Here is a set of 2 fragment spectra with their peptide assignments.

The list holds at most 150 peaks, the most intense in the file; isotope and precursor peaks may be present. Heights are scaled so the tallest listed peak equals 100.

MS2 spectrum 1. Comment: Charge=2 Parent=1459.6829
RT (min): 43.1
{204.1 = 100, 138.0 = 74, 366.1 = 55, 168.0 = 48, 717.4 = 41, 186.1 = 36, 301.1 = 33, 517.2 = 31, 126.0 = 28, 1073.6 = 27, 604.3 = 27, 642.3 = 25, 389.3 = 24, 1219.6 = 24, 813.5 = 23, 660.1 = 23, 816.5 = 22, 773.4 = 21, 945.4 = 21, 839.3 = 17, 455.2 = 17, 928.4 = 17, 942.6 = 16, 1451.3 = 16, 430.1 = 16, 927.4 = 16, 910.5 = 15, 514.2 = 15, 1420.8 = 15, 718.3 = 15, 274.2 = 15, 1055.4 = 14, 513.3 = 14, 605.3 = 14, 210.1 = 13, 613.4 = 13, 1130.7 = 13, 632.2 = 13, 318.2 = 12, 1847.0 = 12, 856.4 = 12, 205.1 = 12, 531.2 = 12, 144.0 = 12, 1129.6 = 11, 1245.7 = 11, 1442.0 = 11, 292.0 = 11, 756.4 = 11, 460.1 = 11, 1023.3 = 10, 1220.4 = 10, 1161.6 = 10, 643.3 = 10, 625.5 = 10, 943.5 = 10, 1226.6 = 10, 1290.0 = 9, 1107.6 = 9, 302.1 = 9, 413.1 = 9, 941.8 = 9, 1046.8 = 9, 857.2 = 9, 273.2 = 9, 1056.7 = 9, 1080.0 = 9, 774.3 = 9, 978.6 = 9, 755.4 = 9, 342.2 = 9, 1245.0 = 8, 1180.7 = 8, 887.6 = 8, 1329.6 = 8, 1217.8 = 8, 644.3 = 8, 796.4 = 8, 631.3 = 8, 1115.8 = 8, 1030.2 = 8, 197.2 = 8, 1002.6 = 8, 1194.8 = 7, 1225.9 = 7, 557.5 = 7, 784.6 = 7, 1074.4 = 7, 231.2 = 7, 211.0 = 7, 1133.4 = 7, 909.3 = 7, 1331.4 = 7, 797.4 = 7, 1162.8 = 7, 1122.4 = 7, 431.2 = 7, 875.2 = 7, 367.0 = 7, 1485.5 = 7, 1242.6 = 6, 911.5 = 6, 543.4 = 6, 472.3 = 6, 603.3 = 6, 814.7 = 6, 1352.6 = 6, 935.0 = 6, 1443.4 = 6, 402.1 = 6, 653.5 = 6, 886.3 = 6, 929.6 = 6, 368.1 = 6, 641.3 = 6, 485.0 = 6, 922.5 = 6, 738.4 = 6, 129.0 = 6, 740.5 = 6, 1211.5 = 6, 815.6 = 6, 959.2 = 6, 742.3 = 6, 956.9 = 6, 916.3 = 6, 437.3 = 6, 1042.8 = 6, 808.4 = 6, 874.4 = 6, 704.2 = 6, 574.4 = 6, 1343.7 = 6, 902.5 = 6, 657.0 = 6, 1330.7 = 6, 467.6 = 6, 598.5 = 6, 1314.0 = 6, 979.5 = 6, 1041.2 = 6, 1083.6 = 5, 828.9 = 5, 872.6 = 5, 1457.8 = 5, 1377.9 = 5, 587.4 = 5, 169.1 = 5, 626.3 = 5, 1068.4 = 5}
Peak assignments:
- 129.0: y(1)-H2O
- 186.1: y(2)-H2O
- 204.1: y(2)
- 273.2: a(2)
- 301.1: b(2)
- 318.2: y(3)
- 389.3: y(4)
- 402.1: a(3)
- 413.1: b(3)-NH3
- 430.1: b(3)
- 460.1: y(5)
- 513.3: b(4)-H2O
- 514.2: b(4)-NH3
- 517.2: y(6)
- 531.2: b(4)
- 604.3: y(7)
- 605.3: y(7) isotope
- 632.2: a(5)
- 642.3: b(5)-H2O
- 717.4: y(8)
- 718.3: y(8) isotope
- 755.4: b(6)-H2O
- 756.4: b(6)-NH3
- 773.4: b(6)
- 774.3: b(6) isotope
- 816.5: y(9)
- 856.4: b(7)-H2O
- 874.4: b(7)
- 887.6: y(10)
- 927.4: b(8)-H2O
- 928.4: b(8)-NH3
- 929.6: b(8)-NH3 isotope
- 945.4: b(8)
- 1023.3: y(21)++
- 1055.4: b(9)-H2O
- 1073.6: b(9) or y(22)++
- 1161.6: y(12)
- 1162.8: y(12) isotope
- 1194.8: y(24)++
- 1245.0: y(25)++
Best hit: NWETEITAQPDGGKTENC[Carbamidomethyl]AVLSGAANGK - 0.99

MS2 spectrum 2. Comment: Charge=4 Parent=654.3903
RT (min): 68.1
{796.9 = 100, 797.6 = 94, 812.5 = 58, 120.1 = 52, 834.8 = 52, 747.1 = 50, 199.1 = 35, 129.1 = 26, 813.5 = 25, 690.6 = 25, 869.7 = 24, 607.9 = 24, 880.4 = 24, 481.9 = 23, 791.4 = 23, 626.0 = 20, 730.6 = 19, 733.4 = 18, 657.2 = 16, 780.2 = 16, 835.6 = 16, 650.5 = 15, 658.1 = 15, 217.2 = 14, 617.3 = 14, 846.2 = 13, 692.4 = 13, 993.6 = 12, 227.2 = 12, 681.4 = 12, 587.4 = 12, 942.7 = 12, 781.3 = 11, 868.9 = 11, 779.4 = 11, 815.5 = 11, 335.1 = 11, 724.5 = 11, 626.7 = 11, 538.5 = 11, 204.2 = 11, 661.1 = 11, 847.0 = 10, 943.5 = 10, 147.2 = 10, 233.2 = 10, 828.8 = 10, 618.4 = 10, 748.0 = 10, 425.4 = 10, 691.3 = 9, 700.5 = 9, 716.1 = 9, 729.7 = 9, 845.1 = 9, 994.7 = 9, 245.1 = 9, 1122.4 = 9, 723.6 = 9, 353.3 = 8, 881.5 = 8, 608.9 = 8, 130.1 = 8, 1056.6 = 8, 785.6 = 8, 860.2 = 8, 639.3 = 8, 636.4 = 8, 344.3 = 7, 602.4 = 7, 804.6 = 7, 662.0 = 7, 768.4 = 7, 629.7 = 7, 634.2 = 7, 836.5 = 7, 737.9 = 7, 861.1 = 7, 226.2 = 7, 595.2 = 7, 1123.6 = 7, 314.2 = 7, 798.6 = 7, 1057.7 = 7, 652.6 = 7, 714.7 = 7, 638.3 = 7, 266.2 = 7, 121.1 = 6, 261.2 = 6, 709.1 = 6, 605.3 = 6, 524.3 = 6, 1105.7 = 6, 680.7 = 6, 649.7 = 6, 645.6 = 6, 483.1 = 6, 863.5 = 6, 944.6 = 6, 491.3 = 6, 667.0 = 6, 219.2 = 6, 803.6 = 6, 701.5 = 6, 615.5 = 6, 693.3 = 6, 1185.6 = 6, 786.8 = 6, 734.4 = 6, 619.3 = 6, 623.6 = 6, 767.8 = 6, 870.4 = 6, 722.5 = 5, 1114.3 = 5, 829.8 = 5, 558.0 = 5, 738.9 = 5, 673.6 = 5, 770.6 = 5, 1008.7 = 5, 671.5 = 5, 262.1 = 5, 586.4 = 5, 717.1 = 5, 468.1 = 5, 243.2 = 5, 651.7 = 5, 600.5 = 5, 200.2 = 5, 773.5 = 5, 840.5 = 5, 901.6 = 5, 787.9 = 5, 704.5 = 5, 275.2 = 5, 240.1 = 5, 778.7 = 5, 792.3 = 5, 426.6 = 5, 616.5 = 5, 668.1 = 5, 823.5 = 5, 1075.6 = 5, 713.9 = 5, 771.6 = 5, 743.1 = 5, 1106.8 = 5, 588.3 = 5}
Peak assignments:
- 147.2: y(1)
- 199.1: a(2)
- 227.2: b(2)
- 275.2: y(3)
- 314.2: b(3)
- 538.5: b(9)++
- 587.4: y(6)
- 588.3: y(6) isotope
- 700.5: y(7)
- 780.2: b(13)++
- 796.9: y(21)+++
- 815.5: y(8)
- 834.8: y(22)+++
- 1056.6: y(10)
- 1075.6: b(9)
- 1185.6: y(11)
Best hit: ILSILRHQNLLKELQDLALQGAK - 0.99

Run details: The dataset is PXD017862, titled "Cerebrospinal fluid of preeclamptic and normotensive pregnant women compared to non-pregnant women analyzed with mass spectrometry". Sample organism: Homo sapiens. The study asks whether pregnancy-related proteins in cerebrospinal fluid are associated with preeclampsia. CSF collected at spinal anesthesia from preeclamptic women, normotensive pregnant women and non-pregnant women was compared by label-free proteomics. Sample conditions: material: cerebrospinal fluid; clinical group: preeclampsia. Protein cleavage by trypsin. The data come from Orbitrap Fusion Lumos. The fragment scans are low resolution (about ±0.5 m/z).